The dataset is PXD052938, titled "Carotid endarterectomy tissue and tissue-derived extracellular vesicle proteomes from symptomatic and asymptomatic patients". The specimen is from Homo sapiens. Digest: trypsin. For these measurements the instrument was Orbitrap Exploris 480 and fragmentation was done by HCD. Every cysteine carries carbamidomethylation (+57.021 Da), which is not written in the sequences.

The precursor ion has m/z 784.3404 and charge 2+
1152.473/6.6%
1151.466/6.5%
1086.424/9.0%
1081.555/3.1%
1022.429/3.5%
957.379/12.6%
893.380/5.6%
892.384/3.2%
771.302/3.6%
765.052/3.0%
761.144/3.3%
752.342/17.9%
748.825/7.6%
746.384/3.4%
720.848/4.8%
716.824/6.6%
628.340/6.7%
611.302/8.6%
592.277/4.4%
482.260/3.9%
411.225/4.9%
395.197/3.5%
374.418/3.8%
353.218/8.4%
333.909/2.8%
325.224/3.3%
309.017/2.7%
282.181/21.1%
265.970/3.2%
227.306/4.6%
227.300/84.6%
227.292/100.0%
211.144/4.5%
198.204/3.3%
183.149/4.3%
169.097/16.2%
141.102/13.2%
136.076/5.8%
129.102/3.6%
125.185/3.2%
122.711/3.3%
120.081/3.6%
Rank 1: APLAEEWDNM(ox)TM(ox)K
Conf.: firm
Modified residues: oxidation on M10 and oxidation on M12; Chemical formula: C66H102N16O24S2; Mass error: -2.0 ppm; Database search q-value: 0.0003; Protein's organism: Homo sapiens
Identified fragments:
- y1-H2O, 129.102
- a2, 141.102
- b2, 169.097
- b3, 282.181
- a4, 325.224
- b4, 353.218
- y3, 395.197
- PLAE internal, 411.225
- b5, 482.260
- y5-CH4SO, 592.277
- b6, 611.302
- y12-CH4SO^2+, 716.824
- y12^2+, 748.825
- parent-CH4SO^2+, 752.342
- y6, 771.302
- y7-CH4SO, 893.380
- y7, 957.379
- y8-CH4SO, 1022.429
- y8, 1086.424
- y9-CH4SO, 1151.466
- y9-CH4SO isotope, 1152.473